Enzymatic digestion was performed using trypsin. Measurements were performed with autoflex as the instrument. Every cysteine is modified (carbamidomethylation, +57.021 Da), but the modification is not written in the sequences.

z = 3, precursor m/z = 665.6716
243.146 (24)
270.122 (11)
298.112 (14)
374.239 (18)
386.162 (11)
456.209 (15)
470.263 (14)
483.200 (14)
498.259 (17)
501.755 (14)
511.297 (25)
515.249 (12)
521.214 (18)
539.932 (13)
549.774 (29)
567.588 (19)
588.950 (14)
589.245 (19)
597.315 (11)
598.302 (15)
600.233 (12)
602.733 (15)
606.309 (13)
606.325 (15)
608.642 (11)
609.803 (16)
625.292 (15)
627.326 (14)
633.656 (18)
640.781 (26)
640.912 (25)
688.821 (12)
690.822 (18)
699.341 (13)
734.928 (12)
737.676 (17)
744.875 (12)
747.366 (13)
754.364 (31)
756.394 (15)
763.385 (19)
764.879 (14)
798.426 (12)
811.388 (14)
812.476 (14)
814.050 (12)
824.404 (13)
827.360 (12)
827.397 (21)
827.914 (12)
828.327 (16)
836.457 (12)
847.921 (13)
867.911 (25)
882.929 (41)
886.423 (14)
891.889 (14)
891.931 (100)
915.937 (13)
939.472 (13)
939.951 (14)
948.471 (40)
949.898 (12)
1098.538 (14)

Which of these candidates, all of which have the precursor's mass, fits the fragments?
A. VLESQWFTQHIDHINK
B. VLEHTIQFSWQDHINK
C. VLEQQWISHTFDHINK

C. Number of matched b and y ions: 6 for A, 6 for B and 12 for C.

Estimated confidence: 0.99
Fragment annotation:
m/z 243.15: y2-H2O
m/z 374.24: y3
m/z 470.26: b4
m/z 511.30: y4
m/z 549.77: y9 2+
m/z 597.32: y10-H2O 2+
m/z 606.31: y10 2+
m/z 699.34: y11 2+
m/z 754.36: y12-H2O 2+
m/z 763.39: y12 2+
m/z 811.39: b13 2+
m/z 827.40: y13 2+
m/z 882.93: y14-H2O 2+
m/z 891.93: y14 2+
m/z 915.94: b15-H2O 2+
m/z 939.47: y15-H2O 2+
m/z 939.95: y15-NH3 2+
m/z 948.47: y15 2+
m/z 1098.54: y9